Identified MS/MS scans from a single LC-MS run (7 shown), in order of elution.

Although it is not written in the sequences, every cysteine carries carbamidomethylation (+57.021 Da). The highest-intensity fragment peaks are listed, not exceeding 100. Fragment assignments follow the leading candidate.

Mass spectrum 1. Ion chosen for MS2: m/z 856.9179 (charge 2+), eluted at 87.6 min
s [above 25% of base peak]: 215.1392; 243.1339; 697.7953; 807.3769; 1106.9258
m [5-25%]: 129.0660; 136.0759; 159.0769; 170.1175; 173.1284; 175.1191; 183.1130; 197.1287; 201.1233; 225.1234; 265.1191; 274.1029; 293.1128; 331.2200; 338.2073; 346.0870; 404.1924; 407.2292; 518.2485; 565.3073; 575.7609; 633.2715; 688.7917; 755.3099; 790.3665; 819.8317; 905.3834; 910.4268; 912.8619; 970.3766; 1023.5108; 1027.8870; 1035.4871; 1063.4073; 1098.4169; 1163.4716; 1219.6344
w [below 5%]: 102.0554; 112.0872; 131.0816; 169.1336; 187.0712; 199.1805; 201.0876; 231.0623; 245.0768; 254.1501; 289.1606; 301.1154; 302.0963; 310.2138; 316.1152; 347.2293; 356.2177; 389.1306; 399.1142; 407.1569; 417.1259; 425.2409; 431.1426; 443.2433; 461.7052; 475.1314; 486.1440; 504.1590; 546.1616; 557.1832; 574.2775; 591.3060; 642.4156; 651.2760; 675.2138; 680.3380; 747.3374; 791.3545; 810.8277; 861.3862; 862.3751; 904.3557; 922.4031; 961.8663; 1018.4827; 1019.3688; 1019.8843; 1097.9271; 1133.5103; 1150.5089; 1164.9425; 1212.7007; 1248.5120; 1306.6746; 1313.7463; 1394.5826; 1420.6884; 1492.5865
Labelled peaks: 175.1191 [y1 +R], 289.1606 [y2 +N], 565.3073 [y4 +YI], 680.3380 [y5 +D], 910.4268 [y7 +TE], 1023.5108 [y8 +L], 1219.6344 [y10 +PV], 1306.6746 [y11 +S], 293.1128 [b2 +YE], 407.1569 [b3 +N], 265.1191 [a2], 102.0554 [Imm-E], 112.0872 [Imm-R-NH3], 136.0759 [Imm-Y]
Candidate: YENSPVLTEDYINR (confidence 0.90)

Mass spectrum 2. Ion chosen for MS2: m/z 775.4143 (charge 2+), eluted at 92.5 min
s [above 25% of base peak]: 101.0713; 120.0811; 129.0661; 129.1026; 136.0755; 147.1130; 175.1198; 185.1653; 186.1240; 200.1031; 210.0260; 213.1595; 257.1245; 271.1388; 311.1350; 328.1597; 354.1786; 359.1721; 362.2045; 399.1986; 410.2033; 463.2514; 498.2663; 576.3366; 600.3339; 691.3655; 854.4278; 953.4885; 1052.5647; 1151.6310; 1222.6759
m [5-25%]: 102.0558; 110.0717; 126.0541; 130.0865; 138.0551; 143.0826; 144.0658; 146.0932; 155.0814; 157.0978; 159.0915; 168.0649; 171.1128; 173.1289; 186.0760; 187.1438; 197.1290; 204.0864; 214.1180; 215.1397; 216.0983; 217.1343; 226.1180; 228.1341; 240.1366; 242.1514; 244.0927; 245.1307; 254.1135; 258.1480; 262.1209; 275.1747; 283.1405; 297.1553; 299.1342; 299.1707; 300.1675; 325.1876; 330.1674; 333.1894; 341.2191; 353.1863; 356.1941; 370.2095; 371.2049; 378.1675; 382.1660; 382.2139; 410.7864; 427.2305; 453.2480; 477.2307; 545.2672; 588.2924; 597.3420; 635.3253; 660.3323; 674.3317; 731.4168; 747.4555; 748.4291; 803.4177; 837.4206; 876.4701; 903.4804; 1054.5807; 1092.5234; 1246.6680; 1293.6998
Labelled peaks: 147.1130 [y1 +K], 275.1747 [y2 +Q], 362.2045 [y3 +S], 463.2514 [y4 +T], 576.3366 [y5 +I], 691.3655 [y6 +D], 854.4278 [y7 +Y], 953.4885 [y8 +V], 1052.5647 [y9 +V], 1151.6310 [y10 +V], 1222.6759 [y11 +A], 1293.6998 [y12 +A], 129.0661 [b2 +GA], 257.1245 [b3 +Q], 328.1597 [b4 +A], 399.1986 [b5 +A], 498.2663 [b6 +V], 597.3420 [b7 +V], 129.1026 [y1-H2O], 130.0865 [y1-NH3], 258.1480 [y2-NH3], 674.3317 [y6-NH3], 311.1350 [b4-NH3], 101.0713 [a2], 300.1675 [a4], 371.2049 [a5], 143.0826 [internal-AA], 171.1128 [internal-AV], 187.1438 [internal-IT-CO], 197.1290 [internal-IT-H2O], 200.1031 [internal-AQ], 215.1397 [internal-IT], 216.0983 [internal-SQ], 242.1514 [internal-AAV], 271.1388 [internal-AQA], 330.1674 [internal-DIT], 341.2191 [internal-AAVV], 370.2095 [internal-QAAV], 378.1675 [internal-VYD], 136.0755 [Imm-Y]
Candidate: GAQAAVVVYDITSQK (confidence 0.99)

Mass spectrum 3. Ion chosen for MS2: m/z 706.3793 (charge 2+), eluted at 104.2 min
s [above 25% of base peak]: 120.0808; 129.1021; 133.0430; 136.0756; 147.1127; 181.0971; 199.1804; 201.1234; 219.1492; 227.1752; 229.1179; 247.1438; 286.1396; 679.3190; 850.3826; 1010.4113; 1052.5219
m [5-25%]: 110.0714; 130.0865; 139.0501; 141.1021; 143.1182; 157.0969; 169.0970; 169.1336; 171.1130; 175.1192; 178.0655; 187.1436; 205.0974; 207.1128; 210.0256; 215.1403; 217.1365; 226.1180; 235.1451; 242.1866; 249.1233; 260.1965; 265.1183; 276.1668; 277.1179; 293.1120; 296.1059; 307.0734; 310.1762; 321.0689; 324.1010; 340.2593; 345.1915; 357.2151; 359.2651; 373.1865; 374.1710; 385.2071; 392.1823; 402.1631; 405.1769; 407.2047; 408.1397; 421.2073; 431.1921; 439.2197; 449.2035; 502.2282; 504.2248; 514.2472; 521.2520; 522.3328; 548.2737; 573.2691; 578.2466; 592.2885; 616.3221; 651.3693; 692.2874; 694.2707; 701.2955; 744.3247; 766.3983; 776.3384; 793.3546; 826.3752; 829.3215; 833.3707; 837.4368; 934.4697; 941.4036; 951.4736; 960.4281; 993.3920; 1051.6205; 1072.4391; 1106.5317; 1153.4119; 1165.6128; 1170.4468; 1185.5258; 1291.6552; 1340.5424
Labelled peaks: 147.1127 [y1 +K], 260.1965 [y2 +L], 359.2651 [y3 +V], 522.3328 [y4 +Y], 651.3693 [y5 +E], 766.3983 [y6 +D], 837.4368 [y7 +A], 951.4736 [y8 +N], 1052.5219 [y9 +T], 1165.6128 [y10 +I], 247.1438 [b2 +FV], 129.1021 [y1-H2O], 130.0865 [y1-NH3], 242.1866 [y2-H2O], 219.1492 [a2], 374.1710 [internal-EYV-H2O], 392.1823 [internal-EYV], 402.1631 [internal-TNAD], 408.1397 [internal-DEY], 120.0808 [Imm-F], 136.0756 [Imm-Y]
Candidate: FVITNADEYVLK (confidence 0.99)
Further peaks fit a co-eluting peptide: DLGVEYVGLCCGNSANMTR, 3+, precursor 705.97. Ions: 175.1192 [y1], 229.1179 [b2], 276.1668 [y2], 286.1396 [b3], 385.2071 [b4], 407.2047 [y3], 514.2472 [b5], 521.2520 [y4], 592.2885 [y5], 679.3190 [y6], 850.3826 [y8], 1010.4113 [y9], 1170.4468 [y10], 1340.5424 [y12]

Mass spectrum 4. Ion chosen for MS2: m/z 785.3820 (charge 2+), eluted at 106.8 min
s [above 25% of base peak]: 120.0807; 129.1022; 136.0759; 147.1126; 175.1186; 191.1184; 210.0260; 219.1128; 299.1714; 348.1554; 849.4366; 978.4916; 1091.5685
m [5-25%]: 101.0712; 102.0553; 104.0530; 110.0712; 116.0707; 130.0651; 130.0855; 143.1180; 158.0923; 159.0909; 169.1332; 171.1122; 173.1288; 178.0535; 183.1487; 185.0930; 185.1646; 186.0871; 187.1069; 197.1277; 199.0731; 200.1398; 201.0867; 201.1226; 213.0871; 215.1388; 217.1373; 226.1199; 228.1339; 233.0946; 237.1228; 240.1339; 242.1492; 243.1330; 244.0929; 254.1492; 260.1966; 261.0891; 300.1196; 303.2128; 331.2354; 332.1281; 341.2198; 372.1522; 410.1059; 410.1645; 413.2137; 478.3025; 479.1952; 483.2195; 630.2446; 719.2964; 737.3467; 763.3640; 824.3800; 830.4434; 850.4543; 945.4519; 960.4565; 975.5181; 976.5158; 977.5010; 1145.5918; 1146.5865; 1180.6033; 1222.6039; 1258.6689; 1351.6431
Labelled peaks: 147.1126 [y1 +K], 260.1966 [y2 +L], 331.2354 [y3 +A], 478.3025 [y4 +F], 849.4366 [y7 +NQE], 978.4916 [y8 +E], 1091.5685 [y9 +I], 1222.6039 [y10 +M], 1351.6431 [y11 +E], 219.1128 [b2 +FA], 348.1554 [b3 +E], 479.1952 [b4 +M], 129.1022 [y1-H2O], 130.0855 [y1-NH3], 191.1184 [a2], 332.1281 [internal-AEM], 372.1522 [internal-ENQ], 101.0712 [Imm-Q], 102.0553 [Imm-E], 104.0530 [Imm-M], 120.0807 [Imm-F]
Candidate: FAEMIENQEFALK (confidence 0.99)

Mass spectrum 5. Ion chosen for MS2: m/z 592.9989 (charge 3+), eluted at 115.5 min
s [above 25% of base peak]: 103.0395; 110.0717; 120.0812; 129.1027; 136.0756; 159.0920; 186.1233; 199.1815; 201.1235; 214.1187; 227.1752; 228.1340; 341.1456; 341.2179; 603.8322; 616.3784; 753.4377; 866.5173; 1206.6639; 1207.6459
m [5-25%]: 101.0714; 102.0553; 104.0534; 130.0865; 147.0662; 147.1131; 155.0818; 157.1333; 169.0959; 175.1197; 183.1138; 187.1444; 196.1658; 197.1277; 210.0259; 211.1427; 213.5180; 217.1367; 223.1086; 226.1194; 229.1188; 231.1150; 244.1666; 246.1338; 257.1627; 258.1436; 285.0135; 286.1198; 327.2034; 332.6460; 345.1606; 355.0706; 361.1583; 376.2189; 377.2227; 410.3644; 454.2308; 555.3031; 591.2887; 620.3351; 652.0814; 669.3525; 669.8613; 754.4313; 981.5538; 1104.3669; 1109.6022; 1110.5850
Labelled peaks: 175.1197 [y1 +R], 616.3784 [y5], 753.4377 [y6 +H], 377.2227 [y6++], 866.5173 [y7 +I], 981.5538 [y8 +D], 1109.6022 [y10 +GA], 555.3031 [y10++], 1206.6639 [y11 +P], 603.8322 [y11++], 669.3525 [y12++ +M], 227.1752 [b2 +IL], 341.2179 [b3 +N], 199.1815 [a2], 226.1194 [internal-PGA], 286.1198 [internal-MPG], 327.2034 [internal-LNV], 341.1456 [internal-PGAD], 345.1606 [internal-NVM], 454.2308 [internal-PGADI], 591.2887 [internal-PGADIH], 101.0714 [Imm-Q], 104.0534 [Imm-M], 110.0717 [Imm-H]
Candidate: ILNVMPGADIHSLLQR (confidence 0.99)

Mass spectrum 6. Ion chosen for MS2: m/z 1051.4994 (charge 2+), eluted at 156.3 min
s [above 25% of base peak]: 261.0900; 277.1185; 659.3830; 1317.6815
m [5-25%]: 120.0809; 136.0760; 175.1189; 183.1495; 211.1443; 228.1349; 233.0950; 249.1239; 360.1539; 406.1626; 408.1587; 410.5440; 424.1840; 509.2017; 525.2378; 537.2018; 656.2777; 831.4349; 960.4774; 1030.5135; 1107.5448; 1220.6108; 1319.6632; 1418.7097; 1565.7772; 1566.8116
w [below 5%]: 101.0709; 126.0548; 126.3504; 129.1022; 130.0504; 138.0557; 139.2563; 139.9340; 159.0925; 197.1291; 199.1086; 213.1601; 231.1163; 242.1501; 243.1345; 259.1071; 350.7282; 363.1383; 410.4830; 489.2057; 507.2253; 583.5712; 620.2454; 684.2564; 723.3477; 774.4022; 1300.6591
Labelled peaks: 175.1189 [y1 +R], 659.3830 [y6], 774.4022 [y7 +D], 831.4349 [y8 +G], 960.4774 [y9 +E], 1107.5448 [y10 +F], 1220.6108 [y11 +L], 1317.6815 [y12 +P], 1418.7097 [y13 +T], 1565.7772 [y14 +F], 261.0900 [b2 +ME], 408.1587 [b3 +F], 537.2018 [b4 +E], 684.2564 [b5 +F], 1300.6591 [y12-NH3], 233.0950 [a2], 656.2777 [a5], 183.1495 [internal-PL-CO], 199.1086 [internal-TP], 211.1443 [internal-PL], 213.1601 [internal-LV], 242.1501 [internal-QL], 249.1239 [internal-FT], 259.1071 [internal-EF-H2O], 277.1185 [internal-EF], 406.1626 [internal-EFE], 424.1840 [internal-FEF], 525.2378 [internal-FEFT], 101.0709 [Imm-Q], 120.0809 [Imm-F]
Candidate: MEFEFTPLFEGDGSQLVR (confidence 0.99)

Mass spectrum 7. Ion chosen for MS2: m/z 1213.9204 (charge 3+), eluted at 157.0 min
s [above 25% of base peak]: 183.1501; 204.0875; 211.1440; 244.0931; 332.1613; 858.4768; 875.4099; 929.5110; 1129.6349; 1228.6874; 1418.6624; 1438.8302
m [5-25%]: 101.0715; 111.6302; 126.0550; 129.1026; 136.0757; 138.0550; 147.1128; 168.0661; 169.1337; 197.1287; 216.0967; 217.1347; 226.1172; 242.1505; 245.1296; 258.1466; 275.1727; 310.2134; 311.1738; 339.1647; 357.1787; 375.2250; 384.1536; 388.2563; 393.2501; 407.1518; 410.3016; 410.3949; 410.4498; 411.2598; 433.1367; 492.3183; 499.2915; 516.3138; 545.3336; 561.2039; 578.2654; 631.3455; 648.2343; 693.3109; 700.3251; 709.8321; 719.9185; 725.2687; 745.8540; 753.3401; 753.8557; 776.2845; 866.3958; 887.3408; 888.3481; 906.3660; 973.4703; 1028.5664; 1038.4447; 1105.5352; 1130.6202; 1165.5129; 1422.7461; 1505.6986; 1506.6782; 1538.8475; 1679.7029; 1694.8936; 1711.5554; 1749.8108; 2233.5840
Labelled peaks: 147.1128 [y1 +K], 275.1727 [y2 +Q], 388.2563 [y3 +I], 516.3138 [y4 +Q], 631.3455 [y5 +D], 858.4768 [y7 +NL], 929.5110 [y8 +A], 1028.5664 [y9 +V], 1129.6349 [y10 +T], 1228.6874 [y11 +V], 1438.8302 [y13 +PI], 719.9185 [y13++], 244.0931 [b2 +EN], 357.1787 [b3 +L], 129.1026 [y1-H2O], 258.1466 [y2-NH3], 499.2915 [y4-NH3], 339.1647 [b3-H2O], 1679.7029 [b15-NH3], 216.0967 [a2], 310.2134 [internal-VPI], 411.2598 [internal-PIVT], 433.1367 [internal-MDAD], 101.0715 [Imm-Q], 136.0757 [Imm-Y]
Candidate: ENLSNDSYLQSQMDADQYVPIVTVANLDQIQK (confidence 0.90)
Further peaks fit a co-eluting peptide: TSQSQLTSVVHGILSGVPVPFSPTDTNACNGIVEK, 3+, precursor 1213.95. Ions: 375.2250 [y3], 545.3336 [y5], 1105.5352 [y10], 1418.6624 [y13], 1505.6986 [y14], 1749.8108 [y16]

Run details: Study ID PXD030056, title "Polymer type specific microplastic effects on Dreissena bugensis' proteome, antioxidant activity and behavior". Origin (species): Dreissena rostriformis bugensis. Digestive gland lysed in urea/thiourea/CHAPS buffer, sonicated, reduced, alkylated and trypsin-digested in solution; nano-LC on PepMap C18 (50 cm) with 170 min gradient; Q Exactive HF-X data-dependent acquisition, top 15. Sample conditions: material: digestive gland. Proteolytic enzyme: trypsin. The instrument was Q Exactive HF-X.